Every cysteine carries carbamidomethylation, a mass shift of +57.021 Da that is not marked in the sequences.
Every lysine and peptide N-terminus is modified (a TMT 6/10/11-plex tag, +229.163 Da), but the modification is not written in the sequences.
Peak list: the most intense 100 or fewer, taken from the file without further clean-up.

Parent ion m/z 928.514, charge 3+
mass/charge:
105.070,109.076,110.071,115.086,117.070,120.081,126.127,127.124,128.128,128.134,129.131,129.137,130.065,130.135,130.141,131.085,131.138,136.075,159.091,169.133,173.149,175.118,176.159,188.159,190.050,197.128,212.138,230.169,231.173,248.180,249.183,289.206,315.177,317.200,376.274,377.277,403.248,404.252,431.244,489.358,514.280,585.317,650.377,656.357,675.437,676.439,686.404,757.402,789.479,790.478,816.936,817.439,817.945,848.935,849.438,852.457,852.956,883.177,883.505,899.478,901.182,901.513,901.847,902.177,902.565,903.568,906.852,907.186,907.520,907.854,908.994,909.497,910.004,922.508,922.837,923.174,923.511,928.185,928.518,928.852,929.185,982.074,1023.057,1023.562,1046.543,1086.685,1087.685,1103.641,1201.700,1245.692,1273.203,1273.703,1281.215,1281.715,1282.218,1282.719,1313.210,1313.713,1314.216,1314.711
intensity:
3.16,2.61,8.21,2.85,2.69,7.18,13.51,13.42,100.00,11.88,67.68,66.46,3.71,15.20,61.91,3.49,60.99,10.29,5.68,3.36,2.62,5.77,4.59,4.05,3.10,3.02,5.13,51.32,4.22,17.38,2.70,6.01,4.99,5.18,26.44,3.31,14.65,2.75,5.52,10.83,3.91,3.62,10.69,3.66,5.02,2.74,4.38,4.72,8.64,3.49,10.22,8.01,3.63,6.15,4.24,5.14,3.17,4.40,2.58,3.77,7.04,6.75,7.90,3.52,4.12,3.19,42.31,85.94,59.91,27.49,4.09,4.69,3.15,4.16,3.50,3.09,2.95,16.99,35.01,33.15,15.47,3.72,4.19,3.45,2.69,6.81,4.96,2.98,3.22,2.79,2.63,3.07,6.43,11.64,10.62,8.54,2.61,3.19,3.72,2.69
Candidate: SNM[Oxidation]AATAAFNKDALLNWLK as its M+1 isotope
Confidence in the match: fair
Runners-up: SNM[Oxidation]AATAAFN[Deamidated]KDALLNWLK, speculative
The 1 Da shift has two readings: isotope or deamidation.
Neutral mass: 2782.520 Da (M+1 peak)
Fragment matches under the best match: 376.274: y1 +K, 489.358: y2 +L, 675.437: y3 +W, 789.479: y4 +N, 902.565: y5 +L, 1086.685: y7 +AL, 1201.700: y8 +D, 317.200: b1 +S, 431.244: b2 +N, 848.935: b12(2+), 514.280: b3-CH4SO, 585.317: b4-CH4SO, 656.357: b5-CH4SO, 757.402: b6-CH4SO, 899.478: b8-CH4SO, 1046.543: b9-CH4SO, 289.206: a1, 403.248: a2, 906.852: precursor-CH4SO(3+), 922.508: precursor-NH3(3+), 928.185: precursor(3+), 120.081: immonium F, 159.091: immonium W, 230.169: cleaved tag, 126.127: reporter ion, 127.124: reporter ion, 128.128: reporter ion, 128.134: reporter ion, 129.131: reporter ion, 129.137: reporter ion, 130.135: reporter ion, 130.141: reporter ion, 131.138: reporter ion, 231.173: cleaved tag M+1, 377.277: y1 M+1, 404.252: a2 M+1, 676.439: y3 M+1, 790.478: y4 M+1, 849.438: b12(2+) M+1, 903.568: y5 M+1, 907.186: precursor-CH4SO(3+) M+1, 907.520: precursor-CH4SO(3+) M+2, 907.854: precursor-CH4SO(3+) M+3, 922.837: precursor-NH3(3+) M+1, 923.174: precursor-NH3(3+) M+2, 923.511: precursor-NH3(3+) M+3, 928.518: precursor(3+) M+1, 928.852: precursor(3+) M+2, 929.185: precursor(3+) M+3, 1087.685: y7 M+1

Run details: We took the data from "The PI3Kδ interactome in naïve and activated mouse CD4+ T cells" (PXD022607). The sample originates from Mus musculus. Experimental condition: material: CD4+ T cell blasts; extract: streptavidin affinity purification; mixed: p110δ-AviTag vs control pull-down, unstimulated vs TCR-stimulated. The enzyme used for digestion was trypsin. Run on Q Exactive Plus, fragmented with HCD.